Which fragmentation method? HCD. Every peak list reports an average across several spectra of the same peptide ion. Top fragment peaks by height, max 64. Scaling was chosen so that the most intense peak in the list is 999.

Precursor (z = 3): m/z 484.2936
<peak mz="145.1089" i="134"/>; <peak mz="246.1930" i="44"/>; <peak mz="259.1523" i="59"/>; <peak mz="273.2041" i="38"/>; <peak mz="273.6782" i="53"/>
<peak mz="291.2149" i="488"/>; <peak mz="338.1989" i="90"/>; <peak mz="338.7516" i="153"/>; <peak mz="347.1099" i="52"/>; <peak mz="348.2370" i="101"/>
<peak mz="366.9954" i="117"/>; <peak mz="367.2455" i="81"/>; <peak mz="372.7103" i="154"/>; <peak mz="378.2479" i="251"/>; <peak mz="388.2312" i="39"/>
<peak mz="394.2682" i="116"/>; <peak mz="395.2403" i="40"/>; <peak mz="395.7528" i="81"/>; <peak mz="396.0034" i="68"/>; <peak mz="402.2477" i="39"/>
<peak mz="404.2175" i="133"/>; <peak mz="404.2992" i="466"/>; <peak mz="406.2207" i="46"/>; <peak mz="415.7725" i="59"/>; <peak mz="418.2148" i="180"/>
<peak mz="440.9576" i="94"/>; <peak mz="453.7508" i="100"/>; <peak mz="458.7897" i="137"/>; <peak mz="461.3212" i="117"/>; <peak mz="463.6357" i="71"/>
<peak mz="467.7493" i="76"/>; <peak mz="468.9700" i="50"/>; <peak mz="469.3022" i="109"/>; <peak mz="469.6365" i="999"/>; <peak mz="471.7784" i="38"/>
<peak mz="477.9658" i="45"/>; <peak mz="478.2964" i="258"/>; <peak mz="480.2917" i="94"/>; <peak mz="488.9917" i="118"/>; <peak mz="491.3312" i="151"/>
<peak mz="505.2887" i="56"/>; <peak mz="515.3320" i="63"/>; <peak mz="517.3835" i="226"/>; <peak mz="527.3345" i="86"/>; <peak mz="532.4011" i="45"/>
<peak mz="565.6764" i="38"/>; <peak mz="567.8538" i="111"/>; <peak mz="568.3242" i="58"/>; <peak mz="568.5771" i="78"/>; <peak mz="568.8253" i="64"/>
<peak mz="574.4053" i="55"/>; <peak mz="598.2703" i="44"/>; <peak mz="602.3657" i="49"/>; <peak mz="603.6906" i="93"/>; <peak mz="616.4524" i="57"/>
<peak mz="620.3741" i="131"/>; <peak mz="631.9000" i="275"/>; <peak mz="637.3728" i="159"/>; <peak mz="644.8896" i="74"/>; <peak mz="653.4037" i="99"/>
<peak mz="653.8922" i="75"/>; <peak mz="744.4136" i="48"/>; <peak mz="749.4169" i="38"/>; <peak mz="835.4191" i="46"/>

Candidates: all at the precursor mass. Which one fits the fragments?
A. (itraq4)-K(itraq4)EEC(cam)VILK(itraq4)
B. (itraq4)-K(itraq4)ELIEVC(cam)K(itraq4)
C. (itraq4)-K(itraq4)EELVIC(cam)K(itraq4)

Option A. b and y ion matches: 9 for A, 2 for B and 3 for C.

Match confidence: very high
Annotated peaks:
cleaved tag	145.11
y1-H2O	273.20
b2++	273.68
y1	291.21
b3++	338.20
y2	404.30
b4++	418.21
b5++	467.75
y3	517.38
y4	616.45
b4	835.42